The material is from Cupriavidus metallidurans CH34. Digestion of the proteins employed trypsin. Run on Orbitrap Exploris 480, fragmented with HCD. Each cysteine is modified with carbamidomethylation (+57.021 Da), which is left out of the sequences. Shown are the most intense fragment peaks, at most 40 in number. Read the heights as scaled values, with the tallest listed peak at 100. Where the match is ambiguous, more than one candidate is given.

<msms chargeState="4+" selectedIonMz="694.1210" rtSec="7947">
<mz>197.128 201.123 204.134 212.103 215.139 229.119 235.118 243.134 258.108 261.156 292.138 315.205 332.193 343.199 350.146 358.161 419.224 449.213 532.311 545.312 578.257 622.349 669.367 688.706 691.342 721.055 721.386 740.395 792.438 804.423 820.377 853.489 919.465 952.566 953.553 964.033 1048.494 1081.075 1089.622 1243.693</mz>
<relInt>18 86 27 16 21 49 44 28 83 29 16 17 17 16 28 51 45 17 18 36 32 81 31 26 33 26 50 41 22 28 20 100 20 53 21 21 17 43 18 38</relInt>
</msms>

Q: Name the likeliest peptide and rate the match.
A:
#1 AADIELPHDVEIINPGHVIAHLSAGGK (99%)

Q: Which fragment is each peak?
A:
201.123: internal LS
204.134: y2+
212.103: internal NP
215.139: internal IE-CO
229.119: internal DI
235.118: internal PH
243.134: internal IE
258.108: b3+
261.156: y3+
292.138: internal PGH
332.193: y4+
350.146: internal PHD
358.161: internal DIE
419.224: y5+
449.213: internal PHDV
532.311: y6+
545.312: y11++
578.257: internal PHDVE
622.349: y13++
669.367: y7+
688.706: y20+++
691.342: internal PHDVEI
721.055: y21+++
721.386: y21+++ 13C
740.395: y8+
853.489: y9+
952.566: y10+
964.033: y19++
1081.075: y21++
1089.622: y11+
1243.693: y13+

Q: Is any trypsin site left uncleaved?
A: Zero.

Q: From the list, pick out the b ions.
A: b3.